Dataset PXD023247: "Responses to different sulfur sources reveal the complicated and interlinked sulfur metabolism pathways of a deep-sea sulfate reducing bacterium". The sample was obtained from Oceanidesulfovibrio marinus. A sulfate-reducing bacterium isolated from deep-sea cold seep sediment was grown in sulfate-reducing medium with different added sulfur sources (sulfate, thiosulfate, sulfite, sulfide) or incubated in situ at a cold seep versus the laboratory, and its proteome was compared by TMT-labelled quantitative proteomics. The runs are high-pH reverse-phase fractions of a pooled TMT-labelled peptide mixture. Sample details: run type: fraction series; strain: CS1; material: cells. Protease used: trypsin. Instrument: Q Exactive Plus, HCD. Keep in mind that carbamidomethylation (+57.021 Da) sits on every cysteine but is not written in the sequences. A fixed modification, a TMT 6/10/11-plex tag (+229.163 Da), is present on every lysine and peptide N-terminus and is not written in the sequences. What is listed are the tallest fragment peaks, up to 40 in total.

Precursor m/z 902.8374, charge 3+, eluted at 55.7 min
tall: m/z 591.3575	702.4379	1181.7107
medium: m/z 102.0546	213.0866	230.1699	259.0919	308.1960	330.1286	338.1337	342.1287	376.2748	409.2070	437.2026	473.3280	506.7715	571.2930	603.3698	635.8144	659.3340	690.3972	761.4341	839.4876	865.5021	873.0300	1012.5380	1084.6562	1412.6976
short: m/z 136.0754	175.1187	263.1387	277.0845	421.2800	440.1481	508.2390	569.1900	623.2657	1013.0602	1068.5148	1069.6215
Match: PYLVYM[Oxidation]EEAALPPIIAGQEK
Certainty: 99%
Other candidates: none close
Modifications: oxidation on M6
Chemical formula: C120[13C]8H202N24[15N]2O35S
Theoretical neutral mass: 2705.4756 Da
Matched intensity: 67%
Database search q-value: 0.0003
Observed mass: 2705.490 Da
Peaks accounted for: 102.0546 = imm(E), 136.0754 = imm(Y), 230.1699 = cleaved tag, 259.0919 = internal EE, 263.1387 = internal VY, 277.0845 = internal M[Oxidation]E, 308.1960 = internal LPP, 330.1286 = internal EEA, 376.2748 = y1, 421.2800 = internal LPPI, 440.1481 = internal YM[Oxidation]E, 569.1900 = internal YM[Oxidation]EE, 591.3575 = y9^2, 603.3698 = b3, 690.3972 = y4, 702.4379 = b4, 761.4341 = y5, 865.5021 = b5, 1012.5380 = b6, 1084.6562 = y8, 1181.7107 = y9, 1412.6976 = b10